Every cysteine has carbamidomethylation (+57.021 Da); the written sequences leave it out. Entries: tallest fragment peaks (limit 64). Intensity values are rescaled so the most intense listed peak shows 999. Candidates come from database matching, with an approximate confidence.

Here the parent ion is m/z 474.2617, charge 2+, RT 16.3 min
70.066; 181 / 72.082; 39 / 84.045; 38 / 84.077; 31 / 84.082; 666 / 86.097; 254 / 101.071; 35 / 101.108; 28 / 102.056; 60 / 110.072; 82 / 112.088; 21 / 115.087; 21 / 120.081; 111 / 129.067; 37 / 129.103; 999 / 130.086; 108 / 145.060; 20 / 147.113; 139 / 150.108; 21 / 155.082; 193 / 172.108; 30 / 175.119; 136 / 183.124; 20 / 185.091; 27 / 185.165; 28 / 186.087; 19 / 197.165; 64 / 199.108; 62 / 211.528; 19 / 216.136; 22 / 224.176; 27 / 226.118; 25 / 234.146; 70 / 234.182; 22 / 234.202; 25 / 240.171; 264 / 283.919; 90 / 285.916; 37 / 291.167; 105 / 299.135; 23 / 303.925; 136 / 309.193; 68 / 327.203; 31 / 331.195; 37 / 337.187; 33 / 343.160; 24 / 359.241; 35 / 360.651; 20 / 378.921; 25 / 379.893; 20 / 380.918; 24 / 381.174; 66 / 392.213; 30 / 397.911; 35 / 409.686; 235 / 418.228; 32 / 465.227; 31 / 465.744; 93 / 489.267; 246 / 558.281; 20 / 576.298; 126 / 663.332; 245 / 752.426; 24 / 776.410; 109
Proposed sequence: [Carbamyl]-KISSPTGSK
P(correct): 0.99
Also possible: none found
Theoretical neutral mass: 946.5084 Da
Error: +0.5 ppm
Cleavages seen: 8 of 8
From protein: Prohibitin-2 (PHB2, Q99623)
Organism: Homo sapiens
Observed mass: 946.509 Da
Residues whose order the peaks leave open: none
What each peak is:
129.10 y1-18
84.08 imm K-17
86.10 imm L/I
489.27 y5
663.33 y7
70.07 imm P
147.11 y1
576.30 y6
776.41 y8
130.09 y1-17
291.17 y3
465.74 prec-17^2
234.15 y2
392.21 y4
172.11 b1
101.11 imm K
343.16 int. SPTG
216.14 y2-18
558.28 y6-18

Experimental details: Sample source (organism): Homo sapiens. Sample details: material: lung tissue; clinical group: adjacent non-tumor lung; method: label-free LC-MS/MS, Q Exactive, basic reversed-phase fractionation; fraction: bRPLC fraction 12. Digestion of the proteins employed trypsin. Fragmentation mode: HCD.